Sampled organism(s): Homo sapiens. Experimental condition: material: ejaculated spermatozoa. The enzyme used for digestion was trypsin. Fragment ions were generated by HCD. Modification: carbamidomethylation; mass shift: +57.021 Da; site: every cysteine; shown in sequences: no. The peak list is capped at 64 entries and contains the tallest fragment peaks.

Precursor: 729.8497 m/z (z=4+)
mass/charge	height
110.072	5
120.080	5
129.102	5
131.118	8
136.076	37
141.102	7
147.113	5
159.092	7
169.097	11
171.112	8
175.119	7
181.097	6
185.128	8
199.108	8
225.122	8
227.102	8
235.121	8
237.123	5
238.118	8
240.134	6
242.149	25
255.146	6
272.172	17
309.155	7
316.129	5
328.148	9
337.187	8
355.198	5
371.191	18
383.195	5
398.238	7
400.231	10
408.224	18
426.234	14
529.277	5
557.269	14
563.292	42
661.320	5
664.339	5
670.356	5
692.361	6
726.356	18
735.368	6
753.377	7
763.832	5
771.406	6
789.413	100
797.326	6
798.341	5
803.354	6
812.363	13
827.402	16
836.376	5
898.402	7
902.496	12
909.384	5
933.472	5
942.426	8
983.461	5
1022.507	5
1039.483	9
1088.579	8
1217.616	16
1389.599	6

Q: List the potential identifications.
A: {"APASVPETPTAVTAPHSSSWDTYYQPR": "99%"}

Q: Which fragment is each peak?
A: immonium H 110.072, immonium Y 136.076, a2 141.102, immonium W 159.092, b2 169.097, int(AV) 171.112, y1 175.119, int(TP-18) 181.097, int(TP) 199.108, int(PE) 227.102, int(PH) 235.121, b3 240.134, y2-17 255.146, y2 272.172, b4-18 309.155, int(PET) 328.148, int(PASV) 355.198, int(TPTA) 371.191, a5 398.238, y3 400.231, b5-18 408.224, b5 426.234, y4 563.292, y5 726.356, b8-18 735.368, b8 753.377, y12^2 763.832, y13-18^2 803.354, y13^2 812.363, y6 827.402, y15^2 898.402, b10-18 933.472, y7 942.426, y17^2 983.461, b11 1022.507, y11 1389.599